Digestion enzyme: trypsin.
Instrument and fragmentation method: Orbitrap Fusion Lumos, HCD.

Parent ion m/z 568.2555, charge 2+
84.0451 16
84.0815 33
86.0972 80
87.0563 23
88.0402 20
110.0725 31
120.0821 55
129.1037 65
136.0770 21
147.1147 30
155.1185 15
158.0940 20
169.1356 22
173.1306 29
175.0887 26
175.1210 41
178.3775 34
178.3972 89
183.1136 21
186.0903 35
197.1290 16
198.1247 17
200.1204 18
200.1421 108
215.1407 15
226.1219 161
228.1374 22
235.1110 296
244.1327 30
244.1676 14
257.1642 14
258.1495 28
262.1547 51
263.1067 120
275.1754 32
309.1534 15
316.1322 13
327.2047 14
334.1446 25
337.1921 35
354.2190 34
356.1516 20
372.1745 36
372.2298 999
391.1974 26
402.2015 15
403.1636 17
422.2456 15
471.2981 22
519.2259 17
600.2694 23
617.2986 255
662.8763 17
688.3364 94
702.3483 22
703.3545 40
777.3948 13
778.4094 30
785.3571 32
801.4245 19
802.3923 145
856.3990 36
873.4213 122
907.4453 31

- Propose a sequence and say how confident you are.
  * DFANAPEESR: 99%

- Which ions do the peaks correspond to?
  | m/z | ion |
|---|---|
| 235.1110 | a2 |
| 617.2986 | y5 |
| 873.4213 | y8 |
| 263.1067 | b2 |
| 688.3364 | y6 |
| 120.0821 | immonium F |
| 262.1547 | y2 |
| 175.1210 | y1 |
| 856.3990 | y8-NH3 |
| 785.3571 | y7-NH3 |
| 391.1974 | y3 |
| 334.1446 | b3 |
| 600.2694 | y5-NH3 |
| 87.0563 | immonium N |
| 88.0402 | a1 |
| 158.0940 | y1-NH3 |
| 356.1516 | internal-PEE |
| 519.2259 | b5 |
| 84.0451 | immonium E-H2O |
| 309.1534 | y5++ |
| 316.1322 | b3-H2O |